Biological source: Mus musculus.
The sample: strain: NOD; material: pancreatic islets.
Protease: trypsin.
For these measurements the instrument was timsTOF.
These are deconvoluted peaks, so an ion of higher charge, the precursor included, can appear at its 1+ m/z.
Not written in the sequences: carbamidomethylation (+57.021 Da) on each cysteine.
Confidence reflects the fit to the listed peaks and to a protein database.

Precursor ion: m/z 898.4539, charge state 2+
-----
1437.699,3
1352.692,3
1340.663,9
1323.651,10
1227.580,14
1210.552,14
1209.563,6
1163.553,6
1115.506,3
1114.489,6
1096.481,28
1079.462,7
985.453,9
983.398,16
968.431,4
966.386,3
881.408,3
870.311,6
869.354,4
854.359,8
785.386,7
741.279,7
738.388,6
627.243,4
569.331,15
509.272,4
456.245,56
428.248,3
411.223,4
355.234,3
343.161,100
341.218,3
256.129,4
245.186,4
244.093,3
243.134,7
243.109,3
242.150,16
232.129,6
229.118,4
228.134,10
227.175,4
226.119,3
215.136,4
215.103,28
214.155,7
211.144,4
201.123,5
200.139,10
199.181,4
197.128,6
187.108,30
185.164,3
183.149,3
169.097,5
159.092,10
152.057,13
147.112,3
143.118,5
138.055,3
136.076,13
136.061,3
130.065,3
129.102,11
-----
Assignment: DVQIILESCHNQNLL
Match probability: 99%
Precursor mass error: -0.1 ppm | Matched intensity: 64% | Protein match: Staphylococcal nuclease domain-containing protein 1 (Snd1, Q78PY7) | Species: Mus musculus
What each peak is:
| m/z | ion |
|---|---|
| 245.186 | y2 |
| 738.388 | y6 |
| 985.453 | y8 |
| 1114.489 | y9 |
| 1227.580 | y10 |
| 1340.663 | y11 |
| 215.103 | b2 |
| 343.161 | b3 |
| 456.245 | b4 |
| 569.331 | b5 |
| 227.175 | y2-H2O |
| 341.218 | y3-H2O |
| 968.431 | y8-NH3 |
| 1096.481 | y9-H2O |
| 1209.563 | y10-H2O |
| 1210.552 | y10-NH3 |
| 187.108 | a2 |
| 428.248 | a4 |
| 200.139 | VQ-CO internal |
| 214.155 | QI-CO internal |
| 228.134 | VQ internal |
| 242.150 | QI internal |
| 243.109 | NQ internal |
| 243.134 | LE internal |
| 355.234 | QII internal |